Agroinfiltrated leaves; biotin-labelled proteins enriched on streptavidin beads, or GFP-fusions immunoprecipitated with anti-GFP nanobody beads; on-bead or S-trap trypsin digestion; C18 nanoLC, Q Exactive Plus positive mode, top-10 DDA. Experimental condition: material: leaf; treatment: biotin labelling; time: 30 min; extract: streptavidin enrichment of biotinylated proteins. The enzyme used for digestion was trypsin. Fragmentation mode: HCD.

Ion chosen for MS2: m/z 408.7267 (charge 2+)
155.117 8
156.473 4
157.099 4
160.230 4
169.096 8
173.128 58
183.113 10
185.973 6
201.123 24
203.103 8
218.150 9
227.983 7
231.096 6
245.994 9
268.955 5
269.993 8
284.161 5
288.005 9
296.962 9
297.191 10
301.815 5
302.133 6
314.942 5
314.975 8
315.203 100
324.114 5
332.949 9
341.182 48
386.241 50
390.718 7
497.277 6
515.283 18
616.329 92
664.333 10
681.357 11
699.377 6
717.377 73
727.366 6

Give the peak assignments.
218.150,y(2) +AK
315.203,y(3) +P
386.241,y(4) +A
515.283,y(5) +E
616.329,y(6) +T
717.377,y(7) +T
201.123,b(2) +VT
297.191,y(3)-H2O
497.277,y(5)-H2O
183.113,b(2)-H2O
284.161,b(3)-H2O
173.128,a(2)
169.096,AP internal
203.103,TT internal
231.096,TE internal
302.133,TEA internal

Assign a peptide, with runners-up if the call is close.
VTTEAPAK
Posterior probability: 0.99

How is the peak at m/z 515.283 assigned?
For m/z 515.283, the assignment is y(5): the last 5 residues (EAPAK), charge 1+.

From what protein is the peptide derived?
Ferredoxin--NADP reductase, leaf-type isozyme, chloroplastic (PETH, O04977, Nicotiana tabacum), residues 56 to 63; it is shared, with other genes numbering 3.

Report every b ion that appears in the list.
b2.